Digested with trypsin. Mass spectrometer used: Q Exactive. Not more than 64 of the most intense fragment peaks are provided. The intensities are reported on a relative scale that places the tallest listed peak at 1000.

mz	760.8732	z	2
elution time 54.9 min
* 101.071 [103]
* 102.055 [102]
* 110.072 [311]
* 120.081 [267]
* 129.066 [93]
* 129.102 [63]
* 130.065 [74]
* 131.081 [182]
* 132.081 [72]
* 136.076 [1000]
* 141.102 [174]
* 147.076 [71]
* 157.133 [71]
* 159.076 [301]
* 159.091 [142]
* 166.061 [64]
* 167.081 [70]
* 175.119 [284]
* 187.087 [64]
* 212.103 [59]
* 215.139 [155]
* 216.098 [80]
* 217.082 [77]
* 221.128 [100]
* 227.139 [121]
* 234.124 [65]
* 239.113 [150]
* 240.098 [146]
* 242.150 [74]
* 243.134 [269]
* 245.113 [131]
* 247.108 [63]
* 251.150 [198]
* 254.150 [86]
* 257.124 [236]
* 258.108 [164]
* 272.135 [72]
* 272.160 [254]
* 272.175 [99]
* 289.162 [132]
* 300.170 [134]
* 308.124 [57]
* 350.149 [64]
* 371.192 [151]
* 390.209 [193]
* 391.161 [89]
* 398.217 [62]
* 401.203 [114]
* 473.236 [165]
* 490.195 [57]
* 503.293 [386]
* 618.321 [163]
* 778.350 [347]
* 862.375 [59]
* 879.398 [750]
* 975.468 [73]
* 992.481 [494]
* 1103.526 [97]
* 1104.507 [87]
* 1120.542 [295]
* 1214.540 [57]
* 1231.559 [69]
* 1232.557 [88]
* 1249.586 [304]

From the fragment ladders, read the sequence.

Precursor m/z 760.8732, charge 2+, neutral mass 1519.732 Da.

y series from the C-terminal end, starting value H2O + H+ (19.018):
y1 175.119: +156.101 = R
y2 289.162: +114.043 = N
y3 390.209: +101.047 = T
y4 503.293: +113.084 = L/I
y5 618.321: +115.028 = D
y6 778.350: +160.029 = C(+57.02)
y7 879.398: +101.048 = T
y8 992.481: +113.083 = L/I
y9 1120.542: +128.061 = Q
y10 1249.586: +129.044 = E
Whole peptide (MH+) minus the last y ion: 271.15 = an unresolved gap

The b ladder begins at 1.007 (a proton) and is read from the N-terminus:
b2 159.076: +158.069 = perhaps A + S, or G + T (order unknown)
b3 272.160: +113.084 = L/I
b4 401.203: +129.043 = E

That gives <gap 158.069>LEQLTC(cam)DLTNR; these steps do not settle the rest. Each L may be isoleucine.

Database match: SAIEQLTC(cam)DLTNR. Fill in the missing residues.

158.069: SA, 158.069 by calculation
Peptide mass: 1519.730 Da (calculated).

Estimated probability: 99%
Assigned peaks: immonium Q = 101.07, immonium E = 102.06, a2 = 131.08, b2 = 159.08, y1 = 175.12, int LT = 215.14, int TN = 216.10, int EQ-18 = 240.10, int QL = 242.15, int IE = 243.13, b3-18 = 254.15, int EQ = 258.11, y2-17 = 272.14, b3 = 272.16, y2 = 289.16, int IEQ = 371.19, y3 = 390.21, b4 = 401.20, int LTC(cam)D = 490.20, y4 = 503.29, y5 = 618.32, y6 = 778.35, y7-17 = 862.38, y7 = 879.40, y8 = 992.48, y9 = 1120.54, y10-17 = 1232.56, y10 = 1249.59